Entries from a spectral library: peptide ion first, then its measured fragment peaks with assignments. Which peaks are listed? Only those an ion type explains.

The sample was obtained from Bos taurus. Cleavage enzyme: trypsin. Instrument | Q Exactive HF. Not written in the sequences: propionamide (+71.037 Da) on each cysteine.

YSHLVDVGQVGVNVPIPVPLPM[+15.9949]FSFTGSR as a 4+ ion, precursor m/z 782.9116
215.10 6 VD internal
245.10 15 PM[+15.9949] internal
271.14 13 GVN internal
285.15 6 VGQ internal
294.18 9 PVP internal
308.20 14 PIP internal
319.17 4 y3
370.21 13 VGVN internal
388.16 10 b3
407.27 28 VPIP internal
420.22 6 y4
473.25 4 a4
491.24 13 b9-H2O(2+)
500.25 9 b9(2+)
501.24 10 b4
523.24 100 y9(2+)
549.78 5 b10(2+)
567.29 8 y5
578.30 9 b11(2+)
600.31 14 b5
628.31 49 y11(2+)
654.32 18 y6
684.85 6 b13(2+)
685.35 8 b13(2+) 13C
715.34 12 b6
725.87 4 b14-NH3(2+)
726.37 20 y13(2+)
734.38 22 b14(2+)
801.39 28 y7
814.41 19 b7
831.44 7 y15(2+)
871.43 9 b8
884.43 7 y8-CH4SO
948.42 7 y8
981.48 35 b9-H2O
999.49 30 b9
1045.48 49 y9
1098.56 17 b10
1155.58 19 b11
1191.61 37 y11-CH4SO
1254.65 8 b12
1255.62 54 y11
1368.69 11 b13
1387.74 13 y13-CH4SO
1451.73 23 y13
1467.77 14 b14
1661.86 5 y15
1677.91 6 b16
Confidence: high, 99%